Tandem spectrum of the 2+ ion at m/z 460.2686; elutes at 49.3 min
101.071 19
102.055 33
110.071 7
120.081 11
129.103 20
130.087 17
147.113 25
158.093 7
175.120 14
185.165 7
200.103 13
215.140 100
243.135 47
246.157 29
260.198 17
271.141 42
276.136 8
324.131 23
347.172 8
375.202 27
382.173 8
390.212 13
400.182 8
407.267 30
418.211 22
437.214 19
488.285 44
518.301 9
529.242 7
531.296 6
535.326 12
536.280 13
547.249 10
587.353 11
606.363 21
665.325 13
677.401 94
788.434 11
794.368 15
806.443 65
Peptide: IEAAQFLK
Match probability: 0.99
Modifications: none
Calculated monoisotopic mass: 918.5175 Da
Error: +5.6 ppm
Intensity explained: 70%
Cleavages seen: 7 of 7
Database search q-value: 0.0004
Protein: Succinate--CoA ligase [ADP-forming] subunit alpha, mitochondrial (LSC1, P53598)
Location: 246-253
Measured neutral mass: 918.523 Da
Specificity: one end was not made by the enzyme
Fragment matches:
101.071 19 Imm-Q
102.055 33 Imm-E
110.071 7 unknown
120.081 11 Imm-F
129.103 20 y1-H2O
130.087 17 y1-NH3
147.113 25 y1
158.093 7 unknown
175.120 14 unknown
185.165 7 unknown
200.103 13 internal AQ
215.140 100 a2
243.135 47 b2
246.157 29 unknown
260.198 17 y2
271.141 42 internal AAQ
276.136 8 internal QF
324.131 23 unknown
347.172 8 internal AQF
375.202 27 unknown
382.173 8 unknown
390.212 13 unknown
400.182 8 internal EAAQ
407.267 30 y3
418.211 22 internal AAQF
437.214 19 unknown
488.285 44 unknown
518.301 9 y4-NH3
529.242 7 unknown
531.296 6 unknown
535.326 12 y4
536.280 13 unknown
547.249 10 unknown
587.353 11 unknown
606.363 21 y5
665.325 13 unknown
677.401 94 y6
788.434 11 y7-H2O
794.368 15 unknown
806.443 65 y7

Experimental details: The sample originates from Saccharomyces cerevisiae. Sample details: material: mitochondria; genotype: wild type; method: Orbitrap Exploris 480, DDA positive mode. The digestion used trypsin. The fragmentation method was HCD.